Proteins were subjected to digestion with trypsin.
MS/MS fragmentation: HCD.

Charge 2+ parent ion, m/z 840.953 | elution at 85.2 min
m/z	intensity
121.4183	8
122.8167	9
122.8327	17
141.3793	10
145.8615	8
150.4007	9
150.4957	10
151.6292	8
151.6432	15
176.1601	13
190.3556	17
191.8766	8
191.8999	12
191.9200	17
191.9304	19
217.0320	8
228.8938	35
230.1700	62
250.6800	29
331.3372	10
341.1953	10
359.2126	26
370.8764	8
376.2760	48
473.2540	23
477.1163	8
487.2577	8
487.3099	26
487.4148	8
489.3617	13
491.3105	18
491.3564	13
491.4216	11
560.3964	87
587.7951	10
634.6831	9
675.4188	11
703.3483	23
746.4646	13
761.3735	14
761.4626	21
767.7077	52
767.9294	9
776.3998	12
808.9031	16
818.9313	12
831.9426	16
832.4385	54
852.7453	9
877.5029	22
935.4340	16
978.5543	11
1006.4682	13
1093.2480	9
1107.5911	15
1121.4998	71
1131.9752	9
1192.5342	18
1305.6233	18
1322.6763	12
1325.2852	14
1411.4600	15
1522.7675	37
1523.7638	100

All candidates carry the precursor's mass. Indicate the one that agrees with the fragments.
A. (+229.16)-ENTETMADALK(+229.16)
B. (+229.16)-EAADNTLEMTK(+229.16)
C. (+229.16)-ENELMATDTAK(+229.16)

A, sequence (+229.16)-ENTETMADALK(+229.16).

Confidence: confident
Matched peaks: intact tag (230.1700); b1 (359.2126); y1 (376.2760); b2 (473.2540); y2 (489.3617); y3 (560.3964); y4 (675.4188); b4 (703.3483); y5 (746.4646); precursor-H2O^2 (831.9426); precursor-NH3^2 (832.4385); y6 (877.5029); b6 (935.4340); y7 (978.5543); b7 (1006.4682); y8 (1107.5911); b8 (1121.4998); b9 (1192.5342); b10 (1305.6233); y10 (1322.6763)